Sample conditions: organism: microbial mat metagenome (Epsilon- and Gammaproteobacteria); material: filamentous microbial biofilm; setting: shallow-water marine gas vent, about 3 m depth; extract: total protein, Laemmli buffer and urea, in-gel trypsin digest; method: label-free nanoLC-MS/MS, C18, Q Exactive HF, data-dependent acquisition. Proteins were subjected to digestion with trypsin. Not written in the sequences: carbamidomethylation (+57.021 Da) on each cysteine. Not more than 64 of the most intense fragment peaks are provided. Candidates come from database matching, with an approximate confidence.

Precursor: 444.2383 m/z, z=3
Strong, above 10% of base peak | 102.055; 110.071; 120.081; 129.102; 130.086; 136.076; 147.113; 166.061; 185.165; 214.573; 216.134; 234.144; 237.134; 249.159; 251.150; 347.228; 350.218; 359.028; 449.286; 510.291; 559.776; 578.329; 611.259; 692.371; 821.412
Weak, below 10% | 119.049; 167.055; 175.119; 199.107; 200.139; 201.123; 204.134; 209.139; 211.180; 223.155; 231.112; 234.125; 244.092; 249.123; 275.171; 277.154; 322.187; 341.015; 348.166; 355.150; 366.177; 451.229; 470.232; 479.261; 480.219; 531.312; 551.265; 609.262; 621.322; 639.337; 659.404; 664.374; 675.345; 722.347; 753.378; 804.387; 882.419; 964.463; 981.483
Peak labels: y1 at 147.11; y2 at 234.14; y3 at 347.23; y4 at 510.29; y5 at 639.34; y6 at 753.38; y7 at 882.42; y8 at 981.48; y9^2+ at 559.78; b3 at 350.22; b4 at 449.29; b5 at 578.33; b6 at 692.37; b7 at 821.41; y1-18 at 129.10; y1-17 at 130.09; y2-18 at 216.13; y5-18 at 621.32; y8-17 at 964.46; y9-17^2+ at 551.27; b6-17 at 675.35; b7-17 at 804.39; a2 at 185.17; a6 at 664.37; int(IS) at 201.12; int(HV-28) at 209.14; int(IH-28) at 223.16; int(HV) at 237.13; int(EN) at 244.09; int(YI-28) at 249.16; int(IH) at 251.15; int(YI) at 277.15; int(HVE-18) at 348.17; int(HVE) at 366.18; int(IHVE) at 479.26; int(HVEN) at 480.22; imm. E at 102.06; imm. H at 110.07; imm. Y at 136.08
Interpretation: VIHVENEYISK (prob. 99%)
Elemental formula: C60H95N15O19
Calculated mass: 1329.6929 Da
Share of listed intensity explained: 77%
Observed mass: 1329.693 Da
Order not shown by the fragments: V1-I2